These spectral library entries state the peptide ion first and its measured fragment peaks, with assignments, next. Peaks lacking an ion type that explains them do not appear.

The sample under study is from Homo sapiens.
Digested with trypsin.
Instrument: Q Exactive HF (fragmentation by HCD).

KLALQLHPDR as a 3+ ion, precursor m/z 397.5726
-----
765.3972		7 = y6
637.3439		12 = y5
537.3396		4 = b5-NH3
536.3453		8 = b5-H2O
531.8081		5 = y9^2
524.2595		12 = y4
475.2660		7 = y8^2
439.7453		4 = y7^2
391.8959		4 = parent-NH3^3
387.1982		27 = y3
313.1872		5 = int(ALQ)
242.1862		4 = b2
175.1189		26 = y1
158.0926		4 = y1-NH3
110.0716		35 = imm(H)
101.0715		11 = imm(Q)
86.0970		100 = imm(L/I)
84.0813		69 = imm(K-NH3)
84.0450		21 = imm(Q-NH3)
-----
Certainty: 99%

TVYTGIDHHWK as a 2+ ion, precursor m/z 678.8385
-----
1156.5536		45 = y9
1138.5470		11 = y9-H2O
1024.4786		5 = b9
993.4912		35 = y8
975.4805		6 = y8-H2O
892.4423		35 = y7
874.4342		6 = y7-H2O
835.4186		5 = y6
722.3390		15 = y5
669.8271		12 = parent-H2O^2
607.3091		21 = y4
578.7809		25 = y9^2
569.7764		11 = y9-H2O^2
497.2503		13 = y8^2
470.2533		15 = y3
446.7253		7 = y7^2
364.1870		7 = b3
333.1936		11 = y2
275.1266		7 = int(HH)
265.1184		10 = int(YT)
237.1224		10 = int(YT-CO)
201.1235		49 = b2
173.1286		100 = a2
159.0921		6 = imm(W)
147.1129		18 = y1
136.0758		46 = imm(Y)
130.0865		9 = y1-NH3
129.1025		39 = y1-H2O
110.0717		11 = imm(H)
-----
Certainty: 99%

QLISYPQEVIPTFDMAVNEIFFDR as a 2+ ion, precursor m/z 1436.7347
-----
2268.1140		43 = y19
2042.9950		7 = y17
1913.9407		11 = y16
1814.8833		22 = y15
1701.7988		100 = y14
1684.7958		5 = y14-NH3
1427.7134		8 = parent-H2O^2
1356.6338		5 = y11
1241.6074		15 = y10
1110.5457		4 = y9
1040.5239		4 = b9-H2O
941.4572		5 = b8-H2O
940.4550		5 = y7
587.3258		4 = b5-H2O
584.2838		7 = y4
567.3157		13 = int(PQEVI)
504.2471		7 = int(NEIF)
454.2300		22 = int(PQEV)
424.2522		6 = b4-H2O
355.2336		6 = b3
355.1622		14 = int(PQE)
242.1494		9 = b2
214.1545		5 = a2
-----
Certainty: 90%